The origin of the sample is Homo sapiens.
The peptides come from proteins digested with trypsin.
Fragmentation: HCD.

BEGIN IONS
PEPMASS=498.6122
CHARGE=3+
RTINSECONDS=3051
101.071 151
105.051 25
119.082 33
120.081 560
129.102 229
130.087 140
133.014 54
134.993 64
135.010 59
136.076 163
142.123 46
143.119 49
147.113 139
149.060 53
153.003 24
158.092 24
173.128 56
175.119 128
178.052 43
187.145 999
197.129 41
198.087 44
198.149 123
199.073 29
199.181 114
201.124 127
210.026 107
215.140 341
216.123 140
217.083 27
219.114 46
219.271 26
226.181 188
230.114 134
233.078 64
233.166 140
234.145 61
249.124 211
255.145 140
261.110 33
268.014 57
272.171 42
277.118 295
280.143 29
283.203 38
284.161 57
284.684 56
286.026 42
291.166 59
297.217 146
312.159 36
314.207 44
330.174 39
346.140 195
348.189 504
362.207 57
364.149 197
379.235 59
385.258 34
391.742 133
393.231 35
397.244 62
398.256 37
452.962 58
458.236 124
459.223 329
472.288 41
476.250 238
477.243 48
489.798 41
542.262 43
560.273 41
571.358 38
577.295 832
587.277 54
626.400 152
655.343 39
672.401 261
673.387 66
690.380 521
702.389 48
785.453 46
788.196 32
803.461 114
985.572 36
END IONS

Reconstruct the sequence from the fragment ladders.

The precursor, m/z 498.6122 with charge state 3+, has neutral mass 1492.815 Da.

Here is the y series, read from the C-terminus and starting from water plus a proton (19.018):
y1 147.113: +128.095 = K
y2 234.145: +87.032 = S
y3 291.166: +57.021 = G
y4 348.189: +57.023 = G
y5 476.250: +128.061 = Q
y6 577.295: +101.045 = T
y7 690.380: +113.085 = L/I
y8 803.461: +113.081 = L/I
End of the y ladder to MH+: 690.36 = a gap of unknown composition

b ladder, starting at 1.007 for a proton, read from the N-terminus:
b2 215.140: +214.133 = possibly L/I + T
b3 362.207: +147.067 = F

Joining the ladders at b 362.207 and y 803.461: 329.16 = a gap of unknown composition

Reading, N- to C-terminus: [214.133]F[329.16]LLTQGGSK (unresolved stretches are given as masses). Mass does not tell L from I, so L stands for either.

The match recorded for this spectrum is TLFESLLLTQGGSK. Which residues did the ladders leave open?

- TL: calculated 214.132, observed 214.133
- ESL: calculated 329.159, observed 329.16
Its calculated mass is 1492.814 Da, and the precursor gives 1492.815.

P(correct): 99%
What each peak is:
101.071  immonium Q
120.081  immonium F
129.102  y1-H2O
130.087  y1-NH3
147.113  y1
173.128  int. SL-CO
187.145  a2
197.129  b2-H2O
199.073  int. ES-H2O
201.124  int. SL
215.140  b2
217.083  int. ES
230.114  y5-NH3++
234.145  y2
249.124  int. FE-CO
277.118  int. FE
280.143  y6-H2O++
291.166  y3
314.207  int. SLL
330.174  y4-H2O
346.140  int. FES-H2O
348.189  y4
362.207  b3
364.149  int. FES
393.231  y8-H2O++
458.236  y5-H2O
459.223  y5-NH3
476.250  y5
560.273  b5-H2O
577.295  y6
690.380  y7
785.453  y8-H2O
803.461  y8
985.572  y10-H2O